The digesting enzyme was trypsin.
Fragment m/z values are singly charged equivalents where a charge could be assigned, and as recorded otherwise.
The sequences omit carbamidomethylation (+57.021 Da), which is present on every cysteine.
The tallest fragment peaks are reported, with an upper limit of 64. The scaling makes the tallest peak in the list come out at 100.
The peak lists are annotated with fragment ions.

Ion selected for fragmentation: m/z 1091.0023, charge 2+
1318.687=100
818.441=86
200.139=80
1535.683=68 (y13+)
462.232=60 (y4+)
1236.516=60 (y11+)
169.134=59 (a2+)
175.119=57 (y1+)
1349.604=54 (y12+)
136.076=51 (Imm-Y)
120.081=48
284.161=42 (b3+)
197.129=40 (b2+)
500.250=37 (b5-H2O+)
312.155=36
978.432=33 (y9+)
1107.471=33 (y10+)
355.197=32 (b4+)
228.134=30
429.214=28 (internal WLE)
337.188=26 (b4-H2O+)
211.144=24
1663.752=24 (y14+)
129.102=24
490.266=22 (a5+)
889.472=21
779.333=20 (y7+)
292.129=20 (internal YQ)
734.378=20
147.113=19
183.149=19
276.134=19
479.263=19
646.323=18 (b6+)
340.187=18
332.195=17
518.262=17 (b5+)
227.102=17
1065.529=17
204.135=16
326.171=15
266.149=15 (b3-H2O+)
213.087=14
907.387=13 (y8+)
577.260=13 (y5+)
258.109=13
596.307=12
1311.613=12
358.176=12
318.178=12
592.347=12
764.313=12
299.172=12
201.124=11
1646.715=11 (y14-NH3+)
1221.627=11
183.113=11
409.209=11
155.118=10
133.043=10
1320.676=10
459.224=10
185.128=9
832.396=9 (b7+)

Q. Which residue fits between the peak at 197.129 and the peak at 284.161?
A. The gap comes to 87.032. The residue that fits is serine (S), residue mass 87.032.

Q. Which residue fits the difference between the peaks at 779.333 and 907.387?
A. The step is 128.054; glutamine (Q) has residue mass 128.059 and matches it.

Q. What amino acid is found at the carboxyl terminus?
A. That is arginine (R).

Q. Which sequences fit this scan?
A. PVSAYQWLEEAQAMDTADR (prob. 99%)

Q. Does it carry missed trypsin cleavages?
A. Zero missed sites.

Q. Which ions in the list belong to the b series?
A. b2, b3, b4, b5, b6 and b7.

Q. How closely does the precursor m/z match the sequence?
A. The m/z calculates to 1090.9995, so the error is +2.6 ppm.